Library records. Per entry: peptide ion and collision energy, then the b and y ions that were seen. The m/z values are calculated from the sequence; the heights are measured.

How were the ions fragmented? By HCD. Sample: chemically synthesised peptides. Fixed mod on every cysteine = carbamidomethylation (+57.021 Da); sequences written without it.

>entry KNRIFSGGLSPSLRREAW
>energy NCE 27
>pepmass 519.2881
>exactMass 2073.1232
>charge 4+
# m/z,Intensität,Zuordnung
200.127,1.37,b3++
205.097,14.11,y1+
256.669,2.36,b4++
276.134,1.26,y2+
330.203,9.27,b5++
338.854,1.69,y8+++
373.719,5.36,b6++
402.230,2.70,b7++
430.741,1.75,b8++
472.585,3.12,y13+++
487.283,3.61,b9++
507.778,14.90,y8++
530.799,5.68,b10++
551.294,24.55,y9++
600.339,1.57,b16+++
607.836,6.10,y10++
611.336,8.95,y16+++
624.018,2.04,b17+++
636.346,15.42,y11++
649.350,100.00,y17+++
659.399,2.43,b5+
664.857,38.23,y12++
708.373,41.11,y13++
781.907,6.81,y14++
END

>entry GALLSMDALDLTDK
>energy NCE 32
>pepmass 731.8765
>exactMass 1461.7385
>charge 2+
# m/z,Intensität,Zuordnung
129.066,2.48,b2+
147.113,3.55,y1+
242.150,76.81,b3+
262.140,7.65,y2+
355.234,5.91,b4+
363.187,14.29,y3+
442.266,2.74,b5+
476.271,19.25,y4+
511.247,1.29,y9++
591.298,18.62,y5+
611.305,1.69,y11++
667.847,0.70,y12++
704.383,11.58,y6+
775.420,19.74,y7+
890.447,32.45,y8+
1021.487,32.37,y9+
1108.519,100.00,y10+
1221.603,29.10,y11+
1334.687,0.88,y12+
END

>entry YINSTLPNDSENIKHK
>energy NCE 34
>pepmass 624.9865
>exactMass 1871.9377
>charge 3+
# m/z,Intensität,Zuordnung
147.113,13.59,y1+
277.155,25.37,b2+
284.172,30.86,y2+
391.198,9.58,b3+
412.267,11.04,y3+
525.351,4.75,y4+
542.773,2.65,y9++
591.299,86.77,y10++
639.394,4.80,y5+
647.841,16.50,y11++
692.361,2.38,b6+
698.365,3.18,y12++
741.881,3.82,y13++
768.436,5.98,y6+
798.902,7.96,y14++
855.468,19.56,y7+
970.495,8.92,y8+
1018.484,9.83,b9+
1084.538,12.99,y9+
1181.591,100.00,y10+
1294.675,6.77,y11+
END

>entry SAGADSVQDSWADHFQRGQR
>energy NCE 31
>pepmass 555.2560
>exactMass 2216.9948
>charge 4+
# m/z,Intensität,Zuordnung
159.076,51.32,b2+
175.119,27.56,y1+
216.098,27.93,b3+
287.135,8.09,b4+
303.178,4.39,y2+
396.217,6.06,y6++
463.225,5.95,y11+++
464.747,49.83,y7++
522.260,17.79,y8++
544.254,12.72,y13+++
557.779,33.54,y9++
577.277,10.53,y14+++
606.287,10.13,y15+++
644.630,6.02,y16+++
650.818,27.39,y10++
668.309,5.98,y17+++
694.334,68.26,y11++
751.848,79.98,y12++
815.877,100.00,y13++
865.411,24.29,y14++
908.927,22.51,y15++
966.441,14.83,y16++
END

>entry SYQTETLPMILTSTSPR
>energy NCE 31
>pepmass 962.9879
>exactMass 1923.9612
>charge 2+
# m/z,Intensität,Zuordnung
251.103,5.17,b2+
272.172,3.00,y2+
359.204,1.87,y3+
379.161,5.19,b3+
480.209,4.53,b4+
547.283,3.61,y5+
648.331,6.26,y6+
761.415,7.29,y7+
874.499,3.08,y8+
1005.540,3.18,y9+
1102.593,100.00,y10+
1215.677,14.59,y11+
1316.724,23.65,y12+
1445.767,9.81,y13+
1546.815,13.24,y14+
END

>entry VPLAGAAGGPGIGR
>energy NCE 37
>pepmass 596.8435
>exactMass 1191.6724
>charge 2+
# m/z,Intensität,Zuordnung
175.119,27.98,y1+
197.128,41.87,b2+
232.140,9.03,y2+
381.250,7.64,b4+
547.309,12.21,y13++
556.320,9.73,y6+
613.342,33.40,y7+
684.379,41.36,y8+
755.416,16.35,y9+
812.437,96.24,y10+
883.474,100.00,y11+
996.559,57.08,y12+
1093.611,8.96,y13+
END

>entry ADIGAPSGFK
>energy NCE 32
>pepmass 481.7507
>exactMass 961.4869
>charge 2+
# m/z,Intensität,Zuordnung
147.113,2.16,y1+
187.071,12.87,b2+
268.147,1.02,y5++
294.181,3.25,y2+
300.155,1.72,b3+
303.666,0.82,y6++
351.203,5.16,y3+
357.177,3.20,b4+
388.719,4.29,y8++
428.214,1.75,b5+
438.235,3.46,y4+
535.287,54.30,y5+
606.325,14.56,y6+
663.346,100.00,y7+
776.430,17.60,y8+
891.457,3.78,y9+
END

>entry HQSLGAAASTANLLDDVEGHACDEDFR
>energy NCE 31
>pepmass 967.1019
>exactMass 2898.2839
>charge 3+
# m/z,Intensität,Zuordnung
175.119,8.26,y1+
266.125,65.87,b2+
322.187,100.00,y2+
333.172,2.40,b7++
353.157,13.83,b3+
368.690,4.82,b8++
412.206,2.49,b9++
437.214,6.55,y3+
462.730,1.24,b10++
466.241,10.67,b4+
498.249,2.50,b11++
523.262,7.40,b5+
525.209,11.24,y8++
553.720,10.29,y9++
555.270,4.93,b12++
566.257,13.89,y4+
594.299,15.61,b6+
611.812,16.05,b13++
618.241,6.63,y10++
665.337,16.64,b7+
667.775,5.31,y11++
681.284,5.58,y5+
725.289,7.73,y12++
736.374,16.41,b8+
782.802,3.30,y13++
823.406,6.74,b9+
839.344,4.52,y14++
841.315,17.49,y6+
895.886,2.46,y15++
912.352,26.88,y7+
924.453,3.85,b10+
952.908,3.47,y16++
988.426,4.53,y17++
994.477,2.58,b20++
995.490,7.86,b11+
1029.996,1.43,b21++
1038.950,3.20,y18++
1049.411,10.11,y8+
1082.466,4.96,y19++
1106.432,24.63,y9+
1109.533,12.72,b12+
1117.985,5.98,y20++
1153.503,6.79,y21++
1167.524,2.04,b23++
1189.022,1.77,y22++
1217.532,6.73,y23++
1222.617,7.23,b13+
1235.475,21.89,y10+
1274.074,3.14,y24++
1289.559,6.50,b25++
1317.590,13.26,y25++
1334.543,9.15,y11+
1381.620,1.77,y26++
1449.570,9.10,y12+
1564.597,15.53,y13+
1664.824,1.13,b17+
1677.681,9.23,y14+
1790.765,1.65,y15+
1793.866,1.28,b18+
1904.808,1.83,y16+
END

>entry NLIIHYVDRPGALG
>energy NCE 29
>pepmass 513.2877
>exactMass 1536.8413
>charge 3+
# m/z,Intensität,Zuordnung
189.123,12.99,y2+
228.134,25.93,b2+
260.160,3.37,y3+
341.218,8.83,b3+
542.780,100.00,y10++
562.814,3.08,b9++
570.336,5.85,y6+
591.361,2.71,b5+
599.322,38.33,y11++
611.341,1.11,b10++
639.851,1.16,b11++
655.864,68.90,y12++
675.370,14.21,b12++
685.363,20.94,y7+
712.406,16.52,y13++
731.912,1.93,b13++
754.425,1.19,b6+
784.431,29.22,y8+
947.495,45.41,y9+
1084.553,10.83,y10+
END

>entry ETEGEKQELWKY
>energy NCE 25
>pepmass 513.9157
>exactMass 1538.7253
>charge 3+
# m/z,Intensität,Zuordnung
182.081,15.55,y1+
231.098,8.64,b2+
248.631,1.85,y3++
305.173,9.66,y4++
310.176,23.63,y2+
360.140,1.34,b3+
369.695,0.96,y5++
433.724,2.51,y6++
496.255,63.57,y3+
497.771,39.84,y7++
562.293,9.38,y8++
590.803,100.00,y9++
609.340,33.72,y4+
655.325,67.97,y10++
679.833,1.80,b11++
705.849,14.42,y11++
738.382,21.86,y5+
802.358,1.46,b7+
866.441,3.14,y6+
931.400,1.06,b8+
1044.484,0.95,b9+
END

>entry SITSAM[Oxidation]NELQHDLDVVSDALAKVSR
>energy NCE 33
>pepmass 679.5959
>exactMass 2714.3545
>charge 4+
# m/z,Intensität,Zuordnung
175.119,8.33,y1+
201.123,61.38,b2+
245.161,2.58,y4++
262.151,9.03,y2+
280.679,4.73,y5++
302.171,14.89,b3+
337.221,6.90,y6++
361.219,18.76,y3+
372.740,23.40,y7++
430.253,8.09,y8++
473.769,25.46,y9++
489.314,29.39,y4+
523.304,20.24,y10++
542.293,7.70,y15+++
560.352,61.18,y5+
572.838,15.43,y11++
607.276,3.09,b6+
614.785,4.64,b11++
622.674,6.30,y17+++
630.351,5.36,y12++
665.688,3.07,y18+++
673.436,33.94,y6+
703.703,13.11,y19+++
744.473,28.12,y7+
752.714,16.25,y20+++
776.393,24.73,y21+++
805.404,16.64,y22+++
812.936,29.37,y15++
818.744,5.92,b23+++
839.087,25.98,y23+++
859.500,32.25,y8+
876.966,7.98,y16++
933.508,13.02,y17++
946.532,100.00,y9+
998.029,4.72,y18++
1045.600,40.16,y10+
1055.050,11.32,y19++
1128.568,4.91,y20++
1144.668,8.35,y11+
1164.087,4.75,y21++
1259.695,7.64,y12+
END

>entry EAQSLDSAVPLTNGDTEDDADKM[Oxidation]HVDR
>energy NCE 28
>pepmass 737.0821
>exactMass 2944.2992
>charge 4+
# m/z,Intensität,Zuordnung
175.119,7.50,y1+
201.087,1.83,b2+
290.146,2.26,y2+
329.146,3.25,b3+
389.214,1.36,y3+
401.205,2.21,y6++
416.178,1.80,b4+
458.719,0.55,y7++
494.237,5.02,y8++
526.273,3.25,y4+
529.262,2.35,b5+
551.751,2.32,y9++
578.573,1.26,y15+++
609.264,2.07,y10++
612.255,2.13,y16+++
644.289,3.02,b6+
649.950,0.92,y17+++
673.309,3.47,y5+
673.786,1.37,y11++
682.301,100.00,y18+++
715.324,7.98,y19+++
724.310,5.23,y12++
731.321,5.23,b7+
781.823,2.83,y13++
801.404,3.79,y6+
802.358,17.87,b8+
810.334,11.81,y14++
867.355,18.07,y15++
901.426,9.39,b9+
916.431,1.55,y7+
917.879,29.27,y16++
924.403,1.72,b26+++
974.421,9.77,y17++
987.468,2.32,y8+
1022.947,77.69,y18++
1072.482,1.63,y19++
1102.495,1.53,y9+
1217.521,1.03,y10+
1447.612,1.08,y12+
END

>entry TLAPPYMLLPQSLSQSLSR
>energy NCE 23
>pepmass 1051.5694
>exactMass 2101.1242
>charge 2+
# m/z,Intensität,Zuordnung
175.119,0.46,y1+
215.139,0.93,b2+
262.151,0.92,y2+
286.176,1.34,b3+
383.229,1.44,b4+
462.267,1.19,y4+
643.345,1.84,b6+
677.358,1.87,y6+
774.385,3.16,b7+
860.459,0.40,y15++
877.474,1.11,y8+
887.470,4.89,b8+
908.985,100.00,y16++
944.503,17.27,y17++
1000.554,12.90,b9+
1102.585,20.13,y10+
1215.669,4.39,y11+
1328.753,3.23,y12+
1459.794,1.73,y13+
END